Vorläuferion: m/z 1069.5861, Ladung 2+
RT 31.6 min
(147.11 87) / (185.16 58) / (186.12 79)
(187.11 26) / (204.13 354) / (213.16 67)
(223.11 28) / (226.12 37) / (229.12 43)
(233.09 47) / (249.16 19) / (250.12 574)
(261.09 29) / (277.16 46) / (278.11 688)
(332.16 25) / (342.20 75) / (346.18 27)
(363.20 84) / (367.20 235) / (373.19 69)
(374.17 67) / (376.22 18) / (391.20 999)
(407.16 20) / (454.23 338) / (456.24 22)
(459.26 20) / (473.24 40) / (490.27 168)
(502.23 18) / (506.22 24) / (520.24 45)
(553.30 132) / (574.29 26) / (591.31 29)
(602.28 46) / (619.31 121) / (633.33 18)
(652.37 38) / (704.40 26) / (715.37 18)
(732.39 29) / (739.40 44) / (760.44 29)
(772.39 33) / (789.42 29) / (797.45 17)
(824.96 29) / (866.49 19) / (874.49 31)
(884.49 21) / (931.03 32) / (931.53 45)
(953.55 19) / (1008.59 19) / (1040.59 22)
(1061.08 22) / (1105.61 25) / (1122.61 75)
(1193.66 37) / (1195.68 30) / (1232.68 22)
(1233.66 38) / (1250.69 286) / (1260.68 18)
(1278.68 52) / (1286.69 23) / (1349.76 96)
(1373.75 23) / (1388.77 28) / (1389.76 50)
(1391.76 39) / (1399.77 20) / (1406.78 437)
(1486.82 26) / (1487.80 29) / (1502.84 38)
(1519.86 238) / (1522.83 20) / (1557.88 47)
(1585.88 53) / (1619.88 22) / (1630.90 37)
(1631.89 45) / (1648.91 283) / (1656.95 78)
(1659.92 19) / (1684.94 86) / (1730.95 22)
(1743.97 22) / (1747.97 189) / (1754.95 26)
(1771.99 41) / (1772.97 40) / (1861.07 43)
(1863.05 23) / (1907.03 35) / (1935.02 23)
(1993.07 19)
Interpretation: NYLVELGVGANRLSVVSYGK
P(correct): 0.99
Other possibilities: none close
PTMs: none
Formula: C96H156N26O29
Calculated mass: 2137.1532 Da
Intensity explained: 88%
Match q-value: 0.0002
Protein: Peptidoglycan-associated protein (pal, A0A0K2GHI3)
Location: 200-219
Species: Nitrospira moscoviensis
Precursor neutral mass: 2137.158 Da
Order taken from the database: N1-Y2, A10-N11
Peaks accounted for: 147.11 = y1 | 185.16 = internal LV-CO | 186.12 = y2-H2O | 187.11 = y2-NH3 | 204.13 = y2 | 213.16 = internal LV | 229.12 = internal VE | 249.16 = internal YL-CO | 250.12 = a2 | 261.09 = b2-NH3 | 277.16 = internal YL | 278.11 = b2 | 342.20 = internal LVE | 363.20 = a3 | 367.20 = y3 | 373.19 = b3-H2O | 374.17 = b3-NH3 | 376.22 = internal YLV | 391.20 = b3 | 454.23 = y4 | 473.24 = b4-NH3 | 490.27 = b4 | 553.30 = y5 | 591.31 = a5 | 602.28 = b5-NH3 | 619.31 = b5 | 652.37 = y6 | 715.37 = b6-NH3 | 732.39 = b6 | 739.40 = y7 | 760.44 = y15++ | 772.39 = b7-NH3 | 789.42 = b7 | 824.96 = y16++ | 874.49 = y17++ | 931.03 = y18++ | 931.53 = y18++ M+1 | 1008.59 = y9 | 1105.61 = y10-NH3 | 1193.66 = y11 | 1232.68 = y12-H2O | 1233.66 = y12-NH3 | 1250.69 = y12 | 1286.69 = b12 | 1349.76 = y13 | 1388.77 = y14-H2O | 1389.76 = y14-NH3 | 1399.77 = b13 | 1406.78 = y14 | 1486.82 = b14 | 1502.84 = y15-NH3 | 1519.86 = y15 | 1557.88 = a15 | 1585.88 = b15 | 1630.90 = y16-H2O | 1631.89 = y16-NH3 | 1648.91 = y16 | 1656.95 = a16 | 1684.94 = b16 | 1730.95 = y17-NH3 | 1743.97 = a17 | 1747.97 = y17 | 1754.95 = b17-NH3 | 1771.99 = b17 | 1861.07 = y18

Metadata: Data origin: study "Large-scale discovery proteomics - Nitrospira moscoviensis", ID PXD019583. In terms of species, the sample is from Nitrospira moscoviensis. Sample conditions: strain: M-1; genome: NZ_CP011801.1; material: cells; medium: NOB mineral salts medium with nitrite; setting: membrane bioreactor, steady state; extract: membrane protein fraction (DDM solubilised). Peptides were produced with trypsin as the protease. The spectra were recorded on Q Exactive.